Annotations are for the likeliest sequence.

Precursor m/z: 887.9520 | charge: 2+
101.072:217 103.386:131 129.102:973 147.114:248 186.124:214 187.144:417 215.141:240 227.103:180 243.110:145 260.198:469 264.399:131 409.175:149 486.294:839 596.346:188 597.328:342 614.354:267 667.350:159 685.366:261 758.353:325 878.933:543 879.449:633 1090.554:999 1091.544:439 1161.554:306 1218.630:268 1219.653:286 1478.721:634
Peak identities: 147.114 y1 | 260.198 y2 | 486.294 y4 | 614.354 y5 | 1090.554 y9 | 1218.630 y10 | 685.366 b6 | 1161.554 b10 | 758.353 b13++ | 129.102 y1-H2O | 596.346 y5-H2O | 597.328 y5-NH3 | 667.350 b6-H2O | 879.449 precursor-NH3++ | 186.124 internal GK | 227.103 internal PE | 243.110 internal NQ | 101.072 Q immonium
ID: ENQGKKPYTDQPEIK, 90%
Chemical formula: C77H123N21O27
Monoisotopic mass: 1773.8897 Da
Error: -0.2 ppm
Matched intensity: 70%
Bonds covered: 6 of 14
Protein match: Uncharacterized zinc protease YmfH (ymfH, O31766)
Position in protein: 220-234
Species: Bacillus subtilis
Precursor neutral mass: 1773.889 Da

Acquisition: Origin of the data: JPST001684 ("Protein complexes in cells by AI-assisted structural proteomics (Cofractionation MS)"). organism=Bacillus subtilis subsp. subtilis str. 168. Conditions of this sample: strain: 168. enzyme=trypsin. The peptides were measured on Q Exactive.